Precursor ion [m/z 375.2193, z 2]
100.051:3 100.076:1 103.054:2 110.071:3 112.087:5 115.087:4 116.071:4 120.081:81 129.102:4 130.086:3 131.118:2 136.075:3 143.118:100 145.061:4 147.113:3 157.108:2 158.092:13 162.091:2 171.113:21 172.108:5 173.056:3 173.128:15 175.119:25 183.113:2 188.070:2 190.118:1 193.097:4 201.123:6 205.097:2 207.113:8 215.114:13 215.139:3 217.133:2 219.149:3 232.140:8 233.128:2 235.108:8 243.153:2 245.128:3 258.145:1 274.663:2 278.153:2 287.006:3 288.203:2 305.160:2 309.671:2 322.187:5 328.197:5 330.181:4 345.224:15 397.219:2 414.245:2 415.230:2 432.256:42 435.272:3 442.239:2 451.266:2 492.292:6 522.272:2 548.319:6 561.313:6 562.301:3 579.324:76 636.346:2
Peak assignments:
175.12  y1 +R
232.14  y2 +G
345.22  y3 +I
432.26  y4 +S
579.32  y5 +F
171.11  b2 +AV
157.11  y1-H2O
158.09  y1-NH3
215.11  y2-NH3
328.20  y3-NH3
414.25  y4-H2O
415.23  y4-NH3
561.31  y5-H2O
562.30  y5-NH3
143.12  a2
173.13  internal SI-CO
183.11  internal SI-H2O
201.12  internal SI
207.11  internal FS-CO
235.11  internal FS
258.15  internal SIG
112.09  imm(R-NH3)
120.08  imm(F)
Best candidate: AVFSIGR
Estimated confidence: 95%
Mods: none
Molecular formula: C34H56N10O9
Calculated mass: 748.4232 Da
Cleavages seen: 5 of 6
Neutral mass: 748.424 Da

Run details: The biological material was derived from Synechococcus elongatus PCC 7942 = FACHB-805. Sample details: strain: PCC 7942; material: isolated thylakoid membranes; genotype: wild type; medium: BG11; treatment: growth light (40 µmol photons m-2 s-1); time: 14 days. Peptides were produced with trypsin as the protease. The mass spectrometer was Q Exactive.